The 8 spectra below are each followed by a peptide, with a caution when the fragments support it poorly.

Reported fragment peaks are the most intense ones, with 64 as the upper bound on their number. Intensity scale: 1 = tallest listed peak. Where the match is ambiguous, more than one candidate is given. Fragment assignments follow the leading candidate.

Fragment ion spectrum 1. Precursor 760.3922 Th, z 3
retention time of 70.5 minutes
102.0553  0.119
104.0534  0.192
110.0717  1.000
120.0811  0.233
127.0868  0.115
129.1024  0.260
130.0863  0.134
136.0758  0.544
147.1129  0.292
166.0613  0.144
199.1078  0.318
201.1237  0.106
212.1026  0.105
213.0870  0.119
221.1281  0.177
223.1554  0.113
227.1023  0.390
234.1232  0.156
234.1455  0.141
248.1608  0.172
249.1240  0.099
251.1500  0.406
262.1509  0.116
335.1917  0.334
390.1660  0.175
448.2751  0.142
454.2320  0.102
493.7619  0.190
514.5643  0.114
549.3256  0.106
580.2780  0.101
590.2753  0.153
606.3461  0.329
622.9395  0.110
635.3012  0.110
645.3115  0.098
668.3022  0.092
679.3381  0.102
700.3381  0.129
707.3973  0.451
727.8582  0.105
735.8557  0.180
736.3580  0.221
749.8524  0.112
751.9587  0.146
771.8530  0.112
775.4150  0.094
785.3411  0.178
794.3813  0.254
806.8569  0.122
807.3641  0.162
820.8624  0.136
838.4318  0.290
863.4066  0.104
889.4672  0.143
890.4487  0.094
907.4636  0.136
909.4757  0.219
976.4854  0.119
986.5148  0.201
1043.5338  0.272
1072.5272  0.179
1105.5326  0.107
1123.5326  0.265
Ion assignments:
mz,ion
147.1129,y1
234.1455,y2
775.4150,y7
889.4672,y8
986.5148,y9
493.7619,y9++
1043.5338,y10
201.1237,b2
580.2780,b5
794.3813,b7
907.4636,b8
454.2320,b8++
1123.5326,b10
129.1024,y1-H2O
130.0863,y1-NH3
890.4487,b8-NH3
976.4854,b9-H2O
1105.5326,b10-H2O
102.0553,E immonium
110.0717,H immonium
Likeliest peptide: ISH[Carbamidomethyl]GQVDLSELGPNADELLSK (more likely than not, 70%)

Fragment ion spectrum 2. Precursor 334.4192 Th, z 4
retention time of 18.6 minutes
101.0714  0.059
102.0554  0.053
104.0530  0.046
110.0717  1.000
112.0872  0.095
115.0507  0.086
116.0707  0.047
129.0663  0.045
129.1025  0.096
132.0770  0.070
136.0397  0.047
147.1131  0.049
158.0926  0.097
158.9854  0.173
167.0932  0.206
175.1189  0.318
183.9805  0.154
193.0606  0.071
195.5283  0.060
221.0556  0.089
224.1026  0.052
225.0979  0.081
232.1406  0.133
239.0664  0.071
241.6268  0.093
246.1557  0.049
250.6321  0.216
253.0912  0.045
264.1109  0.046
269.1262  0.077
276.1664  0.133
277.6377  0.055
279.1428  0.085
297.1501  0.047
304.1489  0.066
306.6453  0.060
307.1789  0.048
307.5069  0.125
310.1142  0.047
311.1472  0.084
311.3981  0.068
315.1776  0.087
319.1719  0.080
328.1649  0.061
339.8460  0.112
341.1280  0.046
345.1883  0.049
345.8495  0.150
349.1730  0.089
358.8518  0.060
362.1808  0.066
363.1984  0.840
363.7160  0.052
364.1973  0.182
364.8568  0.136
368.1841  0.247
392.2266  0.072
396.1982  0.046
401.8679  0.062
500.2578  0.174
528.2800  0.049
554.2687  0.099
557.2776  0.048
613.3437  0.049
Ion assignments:
mz,ion
175.1189,y1
276.1664,y2
363.1984,y3
500.2578,y4
250.6321,y4++
613.3437,y5
363.7160,y6++
307.5069,y7+++
345.8495,y8+++
364.8568,y9+++
158.0926,y1-NH3
345.1883,y3-H2O
241.6268,y4-H2O++
225.0979,b2-H2O
310.1142,DH[Carbamidomethyl] internal
101.0714,Q immonium
110.0717,H immonium
112.0872,R-NH3 immonium
Likeliest peptide: NQGDH[Carbamidomethyl]LLHSTR (less likely, 35%); [Carbamidomethyl]-NQGDHLLHSTR (less likely, 30%)

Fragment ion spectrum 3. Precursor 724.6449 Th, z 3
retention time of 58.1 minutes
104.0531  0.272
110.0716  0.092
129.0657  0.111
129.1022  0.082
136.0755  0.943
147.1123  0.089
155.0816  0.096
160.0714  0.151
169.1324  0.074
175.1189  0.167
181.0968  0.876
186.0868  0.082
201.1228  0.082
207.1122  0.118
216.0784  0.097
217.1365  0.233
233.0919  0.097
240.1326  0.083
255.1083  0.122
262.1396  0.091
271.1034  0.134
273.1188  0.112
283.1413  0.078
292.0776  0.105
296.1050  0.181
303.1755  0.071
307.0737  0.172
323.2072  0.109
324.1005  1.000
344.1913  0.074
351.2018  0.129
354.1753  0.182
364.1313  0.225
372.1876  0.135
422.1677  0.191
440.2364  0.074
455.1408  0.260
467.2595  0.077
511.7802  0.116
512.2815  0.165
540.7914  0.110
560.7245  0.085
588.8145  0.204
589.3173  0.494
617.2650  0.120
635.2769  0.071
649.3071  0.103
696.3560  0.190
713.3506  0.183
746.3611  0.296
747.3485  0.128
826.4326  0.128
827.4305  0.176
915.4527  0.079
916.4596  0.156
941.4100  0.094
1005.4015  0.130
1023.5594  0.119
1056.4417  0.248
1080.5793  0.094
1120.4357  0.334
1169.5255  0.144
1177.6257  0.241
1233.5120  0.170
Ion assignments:
mz,ion
147.1123,y1
262.1396,y2
422.1677,y3
1005.4015,y8
1120.4357,y9
560.7245,y9++
1233.5120,y10
617.2650,y10++
324.1005,b2
455.1408,b3
129.1022,y1-H2O
941.4100,y8-CH4SO
1056.4417,y9-CH4SO
1169.5255,y10-CH4SO
296.1050,a2
186.0868,GGA internal
273.1188,GGAS internal
104.0531,M immonium
110.0716,H immonium
136.0755,Y immonium
Likeliest peptide: YC[Carbamidomethyl]MIGGASVIN[Deamidated]GHM[Oxidation]EIC[Carbamidomethyl]DK (highly likely, 85%)

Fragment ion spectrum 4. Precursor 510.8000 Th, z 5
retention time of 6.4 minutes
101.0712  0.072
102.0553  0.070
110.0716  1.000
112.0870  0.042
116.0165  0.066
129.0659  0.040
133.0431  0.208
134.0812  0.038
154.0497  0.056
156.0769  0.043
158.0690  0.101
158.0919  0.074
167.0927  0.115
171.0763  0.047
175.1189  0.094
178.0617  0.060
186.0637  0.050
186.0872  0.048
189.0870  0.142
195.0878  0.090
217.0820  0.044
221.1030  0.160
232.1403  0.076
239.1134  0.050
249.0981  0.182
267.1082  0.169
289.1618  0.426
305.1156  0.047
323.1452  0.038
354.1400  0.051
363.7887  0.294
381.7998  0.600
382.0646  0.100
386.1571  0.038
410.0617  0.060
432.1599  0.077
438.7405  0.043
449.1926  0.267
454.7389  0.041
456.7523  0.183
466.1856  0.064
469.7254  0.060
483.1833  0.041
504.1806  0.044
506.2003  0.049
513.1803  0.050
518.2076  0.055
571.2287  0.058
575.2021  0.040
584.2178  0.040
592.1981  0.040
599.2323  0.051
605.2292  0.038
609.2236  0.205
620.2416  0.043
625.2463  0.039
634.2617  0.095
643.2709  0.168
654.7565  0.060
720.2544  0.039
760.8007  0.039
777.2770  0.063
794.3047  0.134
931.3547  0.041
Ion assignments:
mz,ion
175.1189,y1
232.1403,y2
289.1618,y3
449.1926,y4
609.2236,y5
305.1156,y5++
794.3047,y7
931.3547,y8
466.1856,y8++
599.2323,y10++
217.0820,b2
354.1400,b3
483.1833,b4
620.2416,b5
158.0919,y1-NH3
592.1981,y5-NH3
720.2544,y6-NH3
777.2770,y7-NH3
654.7565,y11-NH3++
189.0870,a2
167.0927,GH-CO internal
186.0872,GQ internal
195.0878,GH internal
239.1134,EH-CO internal
249.0981,EH-H2O internal
267.1082,EH internal
323.1452,H[Carbamidomethyl]Q internal
101.0712,Q immonium
102.0553,E immonium
110.0716,H immonium
112.0870,R-NH3 immonium
133.0431,C(cam) immonium
Likeliest peptide: SEHEHC[Carbamidomethyl]GHGH[Carbamidomethyl]QHEHGQC[Carbamidomethyl]C[Carbamidomethyl]GGR (less likely, 30%); SEHEHC[Carbamidomethyl]GH[Carbamidomethyl]GHQHEHGQC[Carbamidomethyl]C[Carbamidomethyl]GGR (less likely, 30%); SEHEHC[Carbamidomethyl]GHGHQH[Carbamidomethyl]EHGQC[Carbamidomethyl]C[Carbamidomethyl]GGR (less likely, 5%)

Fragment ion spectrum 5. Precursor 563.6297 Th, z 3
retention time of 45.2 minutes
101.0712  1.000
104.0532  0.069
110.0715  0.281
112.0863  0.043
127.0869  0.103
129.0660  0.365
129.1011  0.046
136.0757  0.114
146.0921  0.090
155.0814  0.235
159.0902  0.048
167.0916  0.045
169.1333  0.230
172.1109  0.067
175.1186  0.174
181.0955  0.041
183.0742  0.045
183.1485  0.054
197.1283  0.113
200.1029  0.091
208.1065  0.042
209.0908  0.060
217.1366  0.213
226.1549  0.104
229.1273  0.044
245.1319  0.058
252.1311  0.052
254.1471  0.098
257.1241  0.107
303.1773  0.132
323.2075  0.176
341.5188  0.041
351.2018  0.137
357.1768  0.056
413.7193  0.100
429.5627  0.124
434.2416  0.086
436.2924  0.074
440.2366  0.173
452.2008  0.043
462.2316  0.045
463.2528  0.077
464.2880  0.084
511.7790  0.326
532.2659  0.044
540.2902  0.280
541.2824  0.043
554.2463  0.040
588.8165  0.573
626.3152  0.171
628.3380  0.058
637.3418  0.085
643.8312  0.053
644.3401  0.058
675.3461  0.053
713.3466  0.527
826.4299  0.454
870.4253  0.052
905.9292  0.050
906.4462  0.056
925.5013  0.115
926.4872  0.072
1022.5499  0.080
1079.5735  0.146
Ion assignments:
mz,ion
175.1186,y1
303.1773,y2
532.2659,y10++
200.1029,b2
826.4299,b8
644.3401,y6-NH3
183.0742,b2-NH3
101.0712,a1
104.0532,M immonium
112.0863,R-NH3 immonium
Likeliest peptide: QAAELLAEMAISSAQR (less likely, 30%)

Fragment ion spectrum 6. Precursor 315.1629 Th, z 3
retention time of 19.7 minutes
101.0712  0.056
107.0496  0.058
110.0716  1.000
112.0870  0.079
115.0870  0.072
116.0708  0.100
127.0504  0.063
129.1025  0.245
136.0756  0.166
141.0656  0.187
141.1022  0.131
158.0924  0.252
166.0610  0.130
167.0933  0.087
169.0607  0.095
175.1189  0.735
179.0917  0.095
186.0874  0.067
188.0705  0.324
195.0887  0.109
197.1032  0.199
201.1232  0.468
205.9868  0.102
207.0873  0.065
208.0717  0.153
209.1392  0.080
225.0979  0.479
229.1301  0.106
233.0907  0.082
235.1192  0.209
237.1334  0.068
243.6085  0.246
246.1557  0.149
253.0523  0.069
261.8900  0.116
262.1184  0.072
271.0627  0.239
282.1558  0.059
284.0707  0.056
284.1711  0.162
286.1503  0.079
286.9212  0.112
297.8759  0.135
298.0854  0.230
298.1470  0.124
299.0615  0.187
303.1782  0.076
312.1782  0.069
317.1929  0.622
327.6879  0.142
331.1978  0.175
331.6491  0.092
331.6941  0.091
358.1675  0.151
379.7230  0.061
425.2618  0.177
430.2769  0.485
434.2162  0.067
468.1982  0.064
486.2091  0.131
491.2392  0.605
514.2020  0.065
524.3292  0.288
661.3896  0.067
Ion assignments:
mz,ion
175.1189,y1
246.1557,y2
317.1929,y3
430.2769,y4
284.1711,y5++
327.6879,y6++
127.0504,b2
514.2020,b5
158.0924,y1-NH3
229.1301,y2-NH3
262.1184,a3
486.2091,a5
110.0716,H immonium
112.0870,R-NH3 immonium
136.0756,Y immonium
Likeliest peptide: GS[Dehydrated]YSHLAAR (highly likely, 85%)

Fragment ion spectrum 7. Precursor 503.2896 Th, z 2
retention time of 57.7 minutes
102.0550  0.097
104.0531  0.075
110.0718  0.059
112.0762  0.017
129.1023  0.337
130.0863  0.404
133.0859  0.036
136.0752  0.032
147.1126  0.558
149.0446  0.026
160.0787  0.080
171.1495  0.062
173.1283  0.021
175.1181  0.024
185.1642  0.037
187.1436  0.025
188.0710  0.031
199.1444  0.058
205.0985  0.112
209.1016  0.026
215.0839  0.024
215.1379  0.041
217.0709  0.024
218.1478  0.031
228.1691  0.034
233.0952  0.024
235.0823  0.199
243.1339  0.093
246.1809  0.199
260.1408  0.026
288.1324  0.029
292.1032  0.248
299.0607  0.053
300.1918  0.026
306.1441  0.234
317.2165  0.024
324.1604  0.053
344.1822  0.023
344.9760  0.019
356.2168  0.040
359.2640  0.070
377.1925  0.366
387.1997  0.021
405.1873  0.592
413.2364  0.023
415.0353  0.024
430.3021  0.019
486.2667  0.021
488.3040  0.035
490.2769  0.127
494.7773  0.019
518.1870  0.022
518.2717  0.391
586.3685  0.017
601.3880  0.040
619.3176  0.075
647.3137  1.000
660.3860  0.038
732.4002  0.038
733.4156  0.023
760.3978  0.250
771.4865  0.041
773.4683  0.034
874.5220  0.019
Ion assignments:
mz,ion
147.1126,y1
246.1809,y2
359.2640,y3
488.3040,y4
601.3880,y5
235.0823,b2
292.1032,b3
405.1873,b4
518.2717,b5
647.3137,b6
324.1604,b6++
760.3978,b7
129.1023,y1-H2O
130.0863,y1-NH3
228.1691,y2-H2O
217.0709,b2-H2O
377.1925,a4
490.2769,a5
619.3176,a6
732.4002,a7
494.7773,prec-NH3++
215.1379,IE-CO internal
243.1339,IE internal
356.2168,IIE internal
413.2364,GIIE internal
102.0550,E immonium
110.0718,H immonium
Likeliest peptide: HN[Ammonia-loss]GIIELVK (more likely than not, 75%)

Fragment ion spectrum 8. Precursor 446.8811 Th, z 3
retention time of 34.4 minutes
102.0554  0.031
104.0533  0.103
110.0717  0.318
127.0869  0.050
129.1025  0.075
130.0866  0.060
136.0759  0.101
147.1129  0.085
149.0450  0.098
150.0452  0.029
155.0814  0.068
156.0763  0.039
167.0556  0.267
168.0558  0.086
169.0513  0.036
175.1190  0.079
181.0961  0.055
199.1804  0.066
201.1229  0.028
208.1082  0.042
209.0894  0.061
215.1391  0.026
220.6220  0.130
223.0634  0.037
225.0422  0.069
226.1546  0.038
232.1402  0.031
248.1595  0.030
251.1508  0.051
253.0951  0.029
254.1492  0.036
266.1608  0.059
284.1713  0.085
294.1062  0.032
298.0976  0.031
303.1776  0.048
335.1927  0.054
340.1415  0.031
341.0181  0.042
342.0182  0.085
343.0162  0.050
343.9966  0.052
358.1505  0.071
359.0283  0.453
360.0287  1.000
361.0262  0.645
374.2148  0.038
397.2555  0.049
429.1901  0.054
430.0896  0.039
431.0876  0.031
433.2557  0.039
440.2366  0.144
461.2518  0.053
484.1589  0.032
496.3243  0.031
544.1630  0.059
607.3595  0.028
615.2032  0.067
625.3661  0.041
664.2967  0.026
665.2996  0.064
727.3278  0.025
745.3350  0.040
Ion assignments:
mz,ion
147.1129,y1
284.1713,y2
397.2555,y3
496.3243,y4
625.3661,y5
544.1630,b4
615.2032,b5
129.1025,y1-H2O
130.0866,y1-NH3
266.1608,y2-H2O
607.3595,y5-H2O
102.0554,E immonium
104.0533,M immonium
110.0717,H immonium
Likeliest peptide: MC[Carbamidomethyl]HDAVEVLHK (almost certain, 98%)

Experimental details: Digestion: trypsin. MS2 spectra: HCD, acquired on Q Exactive HF.